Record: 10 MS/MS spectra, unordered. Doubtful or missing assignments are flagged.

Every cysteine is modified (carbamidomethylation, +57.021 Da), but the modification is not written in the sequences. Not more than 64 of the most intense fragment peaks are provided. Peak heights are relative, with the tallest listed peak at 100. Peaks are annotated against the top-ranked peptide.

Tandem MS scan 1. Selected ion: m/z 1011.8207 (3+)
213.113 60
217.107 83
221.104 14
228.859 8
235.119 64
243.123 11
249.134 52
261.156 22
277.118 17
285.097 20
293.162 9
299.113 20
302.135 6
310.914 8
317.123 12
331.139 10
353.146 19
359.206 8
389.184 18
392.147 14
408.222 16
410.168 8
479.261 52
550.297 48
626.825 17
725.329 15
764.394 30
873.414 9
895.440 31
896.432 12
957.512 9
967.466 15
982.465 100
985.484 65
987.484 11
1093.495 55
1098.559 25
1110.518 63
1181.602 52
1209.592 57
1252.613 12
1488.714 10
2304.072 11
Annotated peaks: 261.16 (y2); 277.12 (internal-FE); 392.15 (internal-FED); 408.22 (y3); 479.26 (y4); 550.30 (y5); 764.39 (y7); 895.44 (y8); 967.47 (b9-H2O); 982.47 (y9); 985.48 (b9); 1093.50 (y10-NH3); 1098.56 (b10); 1110.52 (y10); 1181.60 (b11-H2O); 1209.59 (y11)
Top candidate: VGTDQLEELITAFEDYVQSMDVAAFNK
Confidence in the match: 90%
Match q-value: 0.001
Protein match: Elongation factor 1-beta (eef1b2, Q7ZV16)

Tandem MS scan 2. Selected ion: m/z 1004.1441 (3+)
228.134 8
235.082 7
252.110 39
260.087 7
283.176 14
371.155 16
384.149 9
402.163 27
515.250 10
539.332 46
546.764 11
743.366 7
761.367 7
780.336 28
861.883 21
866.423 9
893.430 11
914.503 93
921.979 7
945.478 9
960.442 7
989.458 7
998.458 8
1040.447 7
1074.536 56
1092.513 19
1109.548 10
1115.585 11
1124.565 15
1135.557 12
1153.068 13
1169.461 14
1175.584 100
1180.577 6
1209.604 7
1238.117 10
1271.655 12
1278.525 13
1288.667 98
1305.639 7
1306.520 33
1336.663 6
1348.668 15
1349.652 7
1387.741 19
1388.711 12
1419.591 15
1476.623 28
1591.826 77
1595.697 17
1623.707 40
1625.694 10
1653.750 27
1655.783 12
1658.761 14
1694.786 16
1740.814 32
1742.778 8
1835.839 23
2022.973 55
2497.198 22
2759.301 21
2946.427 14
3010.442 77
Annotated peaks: 228.13 (internal-NL); 235.08 (b2-NH3); 252.11 (b2); 371.16 (b3-H2O); 861.88 (b14 2+); 914.50 (y9); 960.44 (b16-NH3 2+); 998.46 (prec-NH3 3+); 1040.45 (b17-NH3 2+); 1074.54 (y10); 1169.46 (b9); 1175.58 (y11); 1209.60 (y21 2+); 1271.66 (y12-NH3); 1278.53 (a10); 1288.67 (y12); 1306.52 (b10); 1387.74 (y13); 1419.59 (b11); 1476.62 (b12); 1591.83 (y15); 1595.70 (a13); 1623.71 (b13); 1658.76 (b14-CH4SO); 1835.84 (b15); 2759.30 (y24)
Top candidate: HNHGFM(ox)WNEHLGFVLTCPSNLGTGLR
Confidence in the match: 90%
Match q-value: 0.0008
Protein match: creatine kinase (ckma, A2BHA3)

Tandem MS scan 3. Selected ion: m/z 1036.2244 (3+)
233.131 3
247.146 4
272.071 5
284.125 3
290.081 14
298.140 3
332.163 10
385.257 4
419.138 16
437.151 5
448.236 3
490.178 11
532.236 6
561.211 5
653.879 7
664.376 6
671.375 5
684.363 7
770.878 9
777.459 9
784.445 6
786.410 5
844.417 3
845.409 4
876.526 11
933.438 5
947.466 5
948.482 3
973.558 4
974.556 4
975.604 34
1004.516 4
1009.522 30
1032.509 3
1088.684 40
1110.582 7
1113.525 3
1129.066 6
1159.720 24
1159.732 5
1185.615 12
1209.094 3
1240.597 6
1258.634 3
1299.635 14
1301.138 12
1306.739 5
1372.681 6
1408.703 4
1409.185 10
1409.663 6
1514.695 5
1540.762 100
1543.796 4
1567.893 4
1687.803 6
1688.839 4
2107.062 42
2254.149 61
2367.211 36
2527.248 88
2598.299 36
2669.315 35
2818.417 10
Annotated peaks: 284.13 (internal-PAD); 332.16 (internal-IAM(ox)); 448.24 (y4); 532.24 (internal-PADFT); 653.88 (b12 2+); 664.38 (b6); 684.36 (y6); 770.88 (y14 2+); 777.46 (b7); 844.42 (y15 2+); 876.53 (b8); 975.60 (b9); 1009.52 (y9); 1088.68 (b10); 1110.58 (y10); 1159.72 (b11); 1240.60 (y11-NH3); 1306.74 (b12); 1372.68 (y12); 1540.76 (y14); 1687.80 (y15)
Top candidate: ILSHNVIVVIAM(ox)LFPADFTPEVHVSVDK
Confidence in the match: 99%
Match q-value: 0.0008

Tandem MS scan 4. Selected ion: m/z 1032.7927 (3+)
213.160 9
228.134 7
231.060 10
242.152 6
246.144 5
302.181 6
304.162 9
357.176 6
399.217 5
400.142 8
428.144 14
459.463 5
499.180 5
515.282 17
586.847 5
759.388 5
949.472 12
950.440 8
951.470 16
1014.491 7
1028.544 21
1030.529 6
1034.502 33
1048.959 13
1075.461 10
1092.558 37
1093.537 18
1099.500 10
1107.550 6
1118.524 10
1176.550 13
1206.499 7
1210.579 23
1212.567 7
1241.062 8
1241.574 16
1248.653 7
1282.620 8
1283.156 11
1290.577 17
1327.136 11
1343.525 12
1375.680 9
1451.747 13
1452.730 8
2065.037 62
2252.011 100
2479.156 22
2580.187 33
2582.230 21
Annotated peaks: 228.13 (internal-GAV); 231.06 (b2); 304.16 (y2); 428.14 (b4-H2O); 499.18 (b5-H2O); 1075.46 (y8); 1206.50 (y9); 1290.58 (y22 2+); 1343.53 (y10); 2252.01 (y18); 2479.16 (y21); 2580.19 (y22)
Top candidate: DDNTATGAVGVLTYDLFHMQNHMCTER
Confidence in the match: 90%
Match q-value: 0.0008
Protein match: Bryoporin-like isoform X1 (LOC100534815, A0AC58IAY8)

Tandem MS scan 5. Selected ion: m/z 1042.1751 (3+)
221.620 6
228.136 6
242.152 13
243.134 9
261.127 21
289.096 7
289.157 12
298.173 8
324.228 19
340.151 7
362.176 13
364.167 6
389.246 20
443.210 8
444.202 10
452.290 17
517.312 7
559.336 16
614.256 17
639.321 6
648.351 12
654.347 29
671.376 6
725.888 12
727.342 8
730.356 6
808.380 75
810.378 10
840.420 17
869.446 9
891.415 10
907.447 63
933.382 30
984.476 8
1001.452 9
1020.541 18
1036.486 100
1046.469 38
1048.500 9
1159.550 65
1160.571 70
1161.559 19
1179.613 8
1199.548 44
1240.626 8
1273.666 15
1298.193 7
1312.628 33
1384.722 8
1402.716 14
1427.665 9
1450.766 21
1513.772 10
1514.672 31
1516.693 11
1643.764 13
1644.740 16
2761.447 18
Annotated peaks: 228.14 (internal-QV); 242.15 (internal-LQ); 289.10 (internal-CQ); 324.23 (internal-LLP); 389.25 (y3); 452.29 (internal-PLLQ); 517.31 (y4); 614.26 (internal-PECQV); 648.35 (y5); 654.35 (internal-PLLQSD); 727.34 (internal-PECQVL); 808.38 (y6); 907.45 (y7); 933.38 (b8); 1036.49 (y8); 1046.47 (b9); 1159.55 (b10); 1199.55 (y9); 1312.63 (y10); 1427.67 (y11); 1514.67 (y12)
Top candidate: FGDPECQVLLPLLQSDLYEVCMQTLR
Confidence in the match: 99%
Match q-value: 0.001
Protein match: Trifunctional purine biosynthetic protein adenosine-3 isoform X1 (gart, A0AC58JEW7)

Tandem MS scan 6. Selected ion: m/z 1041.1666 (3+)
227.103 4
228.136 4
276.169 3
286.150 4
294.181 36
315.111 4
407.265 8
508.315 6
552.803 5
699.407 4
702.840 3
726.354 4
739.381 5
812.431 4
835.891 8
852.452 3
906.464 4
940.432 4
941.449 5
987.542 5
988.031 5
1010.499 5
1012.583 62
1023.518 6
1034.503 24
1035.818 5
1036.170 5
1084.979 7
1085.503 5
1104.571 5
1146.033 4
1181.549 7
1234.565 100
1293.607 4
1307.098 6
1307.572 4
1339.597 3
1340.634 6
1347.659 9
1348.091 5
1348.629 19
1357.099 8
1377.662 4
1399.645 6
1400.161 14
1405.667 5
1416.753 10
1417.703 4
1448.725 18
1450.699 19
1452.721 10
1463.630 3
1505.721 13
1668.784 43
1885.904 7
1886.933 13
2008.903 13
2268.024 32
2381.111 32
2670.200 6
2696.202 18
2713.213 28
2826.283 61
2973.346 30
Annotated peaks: nothing assigned
Top candidate: no peptide assigned

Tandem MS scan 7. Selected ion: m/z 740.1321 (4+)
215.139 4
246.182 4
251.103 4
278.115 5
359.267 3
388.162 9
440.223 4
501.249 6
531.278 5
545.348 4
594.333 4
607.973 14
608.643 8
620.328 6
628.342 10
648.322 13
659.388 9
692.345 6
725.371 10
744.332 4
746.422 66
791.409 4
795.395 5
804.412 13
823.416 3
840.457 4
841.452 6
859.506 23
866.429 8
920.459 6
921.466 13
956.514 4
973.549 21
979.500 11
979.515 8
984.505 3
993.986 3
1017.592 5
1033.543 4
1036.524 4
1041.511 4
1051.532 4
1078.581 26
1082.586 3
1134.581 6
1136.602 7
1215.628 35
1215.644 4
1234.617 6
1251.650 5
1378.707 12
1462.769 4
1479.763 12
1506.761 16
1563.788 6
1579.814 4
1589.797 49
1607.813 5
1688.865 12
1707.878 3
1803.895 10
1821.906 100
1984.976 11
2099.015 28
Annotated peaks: 246.18 (y2); 278.12 (internal-YN); 359.27 (y3); 388.16 (internal-SNW); 440.22 (b4); 501.25 (internal-ISNW); 531.28 (b10-NH3 2+); 545.35 (y4); 607.97 (b17 3+); 620.33 (a6); 648.32 (b6); 659.39 (y5); 725.37 (b13 2+); 746.42 (y6); 795.40 (b7); 804.41 (b15 2+); 859.51 (y7); 866.43 (b8); 956.51 (y8-NH3); 973.55 (y8); 979.52 (b9); 1078.58 (b10); 1136.60 (y9); 1215.63 (y21-NH3 2+); 1215.64 (b11); 1234.62 (y10-NH3); 1251.65 (y10); 1378.71 (b12); 1506.76 (b14); 1579.81 (y14); 1589.80 (b15-H2O); 1607.81 (b15); 1688.87 (b16-H2O); 1803.90 (b17-H2O); 1821.91 (b17); 1984.98 (b18); 2099.02 (b19)
Top candidate: GRPEAHFALVHYAGTVDYNISNWLVK
Confidence in the match: 99%
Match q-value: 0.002

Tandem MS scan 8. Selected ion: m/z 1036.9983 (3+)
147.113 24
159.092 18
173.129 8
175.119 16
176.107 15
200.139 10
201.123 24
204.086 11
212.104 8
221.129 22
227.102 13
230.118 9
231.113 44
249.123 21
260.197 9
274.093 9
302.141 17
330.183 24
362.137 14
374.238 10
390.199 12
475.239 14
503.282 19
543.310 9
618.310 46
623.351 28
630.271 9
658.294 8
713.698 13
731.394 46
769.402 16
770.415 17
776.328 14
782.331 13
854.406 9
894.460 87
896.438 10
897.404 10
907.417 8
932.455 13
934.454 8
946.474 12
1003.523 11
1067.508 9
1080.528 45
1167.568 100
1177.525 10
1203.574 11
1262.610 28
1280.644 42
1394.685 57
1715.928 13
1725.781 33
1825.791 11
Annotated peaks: nothing assigned
Top candidate: no reliable match

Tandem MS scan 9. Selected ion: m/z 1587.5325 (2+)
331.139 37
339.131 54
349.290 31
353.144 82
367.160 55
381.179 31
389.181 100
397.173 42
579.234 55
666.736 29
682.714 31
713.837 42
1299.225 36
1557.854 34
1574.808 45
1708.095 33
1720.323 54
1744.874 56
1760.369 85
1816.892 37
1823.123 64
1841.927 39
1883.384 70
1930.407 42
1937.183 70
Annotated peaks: nothing assigned
Top candidate: unidentified

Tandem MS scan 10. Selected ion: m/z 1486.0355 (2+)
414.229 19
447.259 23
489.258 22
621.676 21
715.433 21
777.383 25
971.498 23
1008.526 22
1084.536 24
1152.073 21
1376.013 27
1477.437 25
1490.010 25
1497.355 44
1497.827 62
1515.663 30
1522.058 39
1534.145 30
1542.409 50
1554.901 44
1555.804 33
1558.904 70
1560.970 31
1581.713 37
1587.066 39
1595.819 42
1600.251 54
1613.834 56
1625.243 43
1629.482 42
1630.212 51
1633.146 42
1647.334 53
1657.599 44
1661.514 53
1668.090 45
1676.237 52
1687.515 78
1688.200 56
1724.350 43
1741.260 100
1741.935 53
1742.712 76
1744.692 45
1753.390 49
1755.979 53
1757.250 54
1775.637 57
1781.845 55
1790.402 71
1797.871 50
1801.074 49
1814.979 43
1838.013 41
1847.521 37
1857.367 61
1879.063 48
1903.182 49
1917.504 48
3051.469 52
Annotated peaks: nothing assigned
Top candidate: unassigned

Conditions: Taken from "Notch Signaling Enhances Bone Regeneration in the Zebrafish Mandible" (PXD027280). This sample is of Danio rerio origin. The protein sample was treated with trypsin for digestion. The measurements were made on Q Exactive HF. Processing: isotope clusters collapsed and converted to charge 1; other peaks left as measured.